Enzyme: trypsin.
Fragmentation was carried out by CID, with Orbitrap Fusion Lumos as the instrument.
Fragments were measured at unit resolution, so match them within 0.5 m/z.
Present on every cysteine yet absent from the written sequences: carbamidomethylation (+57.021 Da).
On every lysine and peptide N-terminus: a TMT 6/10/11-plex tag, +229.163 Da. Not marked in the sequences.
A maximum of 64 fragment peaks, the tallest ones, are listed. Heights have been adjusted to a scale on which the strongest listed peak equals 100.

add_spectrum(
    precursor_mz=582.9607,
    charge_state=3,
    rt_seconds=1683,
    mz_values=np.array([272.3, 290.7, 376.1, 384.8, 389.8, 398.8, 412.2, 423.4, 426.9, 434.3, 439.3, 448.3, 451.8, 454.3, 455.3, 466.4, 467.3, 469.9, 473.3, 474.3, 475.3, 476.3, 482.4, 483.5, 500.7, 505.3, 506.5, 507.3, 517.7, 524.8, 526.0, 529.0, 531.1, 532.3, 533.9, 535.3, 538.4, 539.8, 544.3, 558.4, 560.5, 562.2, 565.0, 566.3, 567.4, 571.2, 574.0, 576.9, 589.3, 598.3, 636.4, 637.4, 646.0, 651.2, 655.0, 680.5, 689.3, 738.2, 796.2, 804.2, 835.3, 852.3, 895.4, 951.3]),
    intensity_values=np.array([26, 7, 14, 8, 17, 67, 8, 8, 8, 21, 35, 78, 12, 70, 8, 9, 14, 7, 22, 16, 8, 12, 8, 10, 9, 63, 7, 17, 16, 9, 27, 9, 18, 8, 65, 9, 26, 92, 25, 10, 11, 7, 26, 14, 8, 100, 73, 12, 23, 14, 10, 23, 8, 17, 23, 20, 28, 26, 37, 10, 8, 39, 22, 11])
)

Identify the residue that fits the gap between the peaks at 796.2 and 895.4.
Gap 99.2: valine (V), residue mass 99.1.

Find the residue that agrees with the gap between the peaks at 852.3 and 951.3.
The gap amounts to 99.0; the matching residue is valine (V) at residue mass 99.1.

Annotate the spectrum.
272.3 = y2 +PR; 651.2 = y5 +VLS[+79.9663]; 852.3 = y7 +NS; 426.9 = y7++; 951.3 = y8 +V; 476.3 = y8++; 466.4 = b2 +HV; 290.7 = b3++ +N; 796.2 = b5 +SE; 398.8 = b5++; 895.4 = b6 +V; 448.3 = b6++; 505.3 = b7++ +N; 598.3 = b9++ +SV; 655.0 = b10++ +L; 454.3 = y4-H3PO4; 835.3 = y7-NH3; 562.2 = b3-H2O; 539.8 = b8-H2O++; 689.3 = b11-H3PO4++; 439.3 = y3 or b6-H2O++; 738.2 = y6 or b11++; 455.3 = y4-H3PO4 isotope

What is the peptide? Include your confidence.
* HVNSEVNSVLS[+79.9663]PR | 0.95